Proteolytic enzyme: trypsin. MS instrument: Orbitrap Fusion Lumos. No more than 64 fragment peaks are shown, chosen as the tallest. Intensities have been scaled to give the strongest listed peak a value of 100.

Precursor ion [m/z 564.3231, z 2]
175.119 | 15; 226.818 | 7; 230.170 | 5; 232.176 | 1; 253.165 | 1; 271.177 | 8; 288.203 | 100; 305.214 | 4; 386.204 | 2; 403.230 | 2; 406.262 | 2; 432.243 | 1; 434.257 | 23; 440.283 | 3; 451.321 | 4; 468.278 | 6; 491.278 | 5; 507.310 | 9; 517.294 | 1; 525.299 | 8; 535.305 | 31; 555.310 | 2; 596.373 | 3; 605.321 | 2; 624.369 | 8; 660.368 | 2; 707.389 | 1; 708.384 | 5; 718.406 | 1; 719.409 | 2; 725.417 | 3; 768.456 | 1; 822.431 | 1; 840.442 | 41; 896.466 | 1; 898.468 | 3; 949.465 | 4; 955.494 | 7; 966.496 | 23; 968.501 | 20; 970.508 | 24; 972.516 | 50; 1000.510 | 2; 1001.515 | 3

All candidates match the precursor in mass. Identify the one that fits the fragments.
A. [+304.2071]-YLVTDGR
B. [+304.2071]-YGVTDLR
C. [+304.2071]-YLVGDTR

B fits best.

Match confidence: firm
Fragment ions: 175.12 = y(1); 271.18 = y(2)-NH3; 288.20 = y(2); 305.21 = whole tag; 386.20 = y(3)-NH3; 403.23 = y(3); 440.28 = a(1); 468.28 = b(1); 525.30 = b(2); 596.37 = a(3); 624.37 = b(3); 660.37 = y(6); 725.42 = b(4); 822.43 = b(5)-H2O; 840.44 = b(5)